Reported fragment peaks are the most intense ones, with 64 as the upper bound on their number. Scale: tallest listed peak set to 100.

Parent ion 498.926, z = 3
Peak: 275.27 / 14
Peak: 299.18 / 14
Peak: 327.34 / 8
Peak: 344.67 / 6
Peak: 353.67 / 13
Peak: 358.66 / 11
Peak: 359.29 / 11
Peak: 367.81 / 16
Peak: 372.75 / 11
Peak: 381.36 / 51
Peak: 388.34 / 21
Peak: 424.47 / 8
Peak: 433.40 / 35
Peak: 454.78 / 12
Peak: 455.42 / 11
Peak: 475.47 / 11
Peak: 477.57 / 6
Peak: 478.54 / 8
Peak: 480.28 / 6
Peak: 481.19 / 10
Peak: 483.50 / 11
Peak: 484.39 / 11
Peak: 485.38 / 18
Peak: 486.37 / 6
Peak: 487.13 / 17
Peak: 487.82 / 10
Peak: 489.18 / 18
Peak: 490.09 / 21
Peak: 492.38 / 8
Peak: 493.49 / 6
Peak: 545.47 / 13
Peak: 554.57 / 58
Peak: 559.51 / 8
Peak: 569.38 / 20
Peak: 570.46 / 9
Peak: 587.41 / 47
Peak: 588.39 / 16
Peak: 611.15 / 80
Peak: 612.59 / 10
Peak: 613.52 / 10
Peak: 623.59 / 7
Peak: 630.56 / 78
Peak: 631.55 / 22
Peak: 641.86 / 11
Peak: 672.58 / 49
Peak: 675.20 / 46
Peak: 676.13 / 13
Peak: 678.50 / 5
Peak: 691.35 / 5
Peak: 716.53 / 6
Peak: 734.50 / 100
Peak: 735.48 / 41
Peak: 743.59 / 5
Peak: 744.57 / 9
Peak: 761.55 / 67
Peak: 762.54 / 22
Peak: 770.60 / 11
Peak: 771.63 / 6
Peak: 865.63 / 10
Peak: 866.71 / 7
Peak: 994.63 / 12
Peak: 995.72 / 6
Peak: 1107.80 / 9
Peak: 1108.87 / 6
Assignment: RVEDSFMEILQK
Confidence in the match: near certain, 99%
Modified residues: none
Calculated monoisotopic mass: 1493.7548 Da
Explained intensity: 66%
Bonds covered: 7 of 11
Neutral mass: 1493.756 Da
Stretches of unproven order: R1-S5
Annotation: y2+ (275.27), y3+ (388.34), y5+ (630.56), y6+ (761.55), y6++ (381.36), y7++ (454.78), b5+ (587.41), b6+ (734.50), b6++ (367.81), b7+ (865.63), b7++ (433.40), b8+ (994.63), b9++ (554.57), b10++ (611.15), b11++ (675.20), y6-H2O+ (743.59), b5-H2O+ (569.38), b6-H2O+ (716.53), b7-H2O++ (424.47), b9-H2O++ (545.47), b5-H2O+ iso1 (570.46), b5+ iso1 (588.39), y5+ iso1 (631.55), b6+ iso1 (735.48), y6+ iso1 (762.54), b7+ iso1 (866.71)

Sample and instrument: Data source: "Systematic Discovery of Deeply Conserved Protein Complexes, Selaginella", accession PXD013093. The sample was sourced from Selaginella moellendorffii. Digest: trypsin. Acquisition was done on Orbitrap Fusion Lumos. Low-resolution MS/MS; allow 0.5 m/z on fragment masses.